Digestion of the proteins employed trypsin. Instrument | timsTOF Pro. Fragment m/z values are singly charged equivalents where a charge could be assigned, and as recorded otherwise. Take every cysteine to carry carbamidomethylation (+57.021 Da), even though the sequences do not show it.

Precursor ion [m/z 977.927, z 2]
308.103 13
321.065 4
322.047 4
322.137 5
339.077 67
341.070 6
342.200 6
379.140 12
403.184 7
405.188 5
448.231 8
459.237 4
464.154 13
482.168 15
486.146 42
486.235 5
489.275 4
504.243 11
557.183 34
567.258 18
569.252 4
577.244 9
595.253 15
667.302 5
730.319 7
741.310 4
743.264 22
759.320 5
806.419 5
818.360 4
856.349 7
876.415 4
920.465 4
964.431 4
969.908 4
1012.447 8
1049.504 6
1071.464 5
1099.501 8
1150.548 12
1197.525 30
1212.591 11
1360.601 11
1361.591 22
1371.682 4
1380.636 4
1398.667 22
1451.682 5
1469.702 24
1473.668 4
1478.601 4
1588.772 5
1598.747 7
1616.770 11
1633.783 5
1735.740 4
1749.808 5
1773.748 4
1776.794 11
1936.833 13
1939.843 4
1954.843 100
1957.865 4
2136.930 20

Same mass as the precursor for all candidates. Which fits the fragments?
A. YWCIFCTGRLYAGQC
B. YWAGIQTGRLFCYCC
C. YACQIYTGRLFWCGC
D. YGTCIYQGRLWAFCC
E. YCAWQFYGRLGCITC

D: YGTCIYQGRLWAFCC. A count of matched b and y ions gives 1 for A, 3 for B, 1 for C, 18 for D and 3 for E.

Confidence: 0.99
Assigned peaks: {"321.065": "y2-H2O", "322.137": "b3", "339.077": "y2", "379.140": "int. AFC", "405.188": "int. WAF", "464.154": "b4-H2O", "482.168": "b4", "486.146": "y3", "557.183": "y4", "567.258": "a5", "577.244": "b5-H2O", "595.253": "b5", "743.264": "y5", "856.349": "y6", "1012.447": "y7", "1099.501": "b9", "1197.525": "y9", "1212.591": "b10", "1360.601": "y10", "1380.636": "b11-H2O", "1398.667": "b11", "1451.682": "b12-H2O", "1469.702": "b12", "1473.668": "y11", "1588.772": "a13", "1598.747": "b13-H2O", "1616.770": "b13", "1773.748": "y14-H2O", "1776.794": "b14", "1954.843": "precursor"}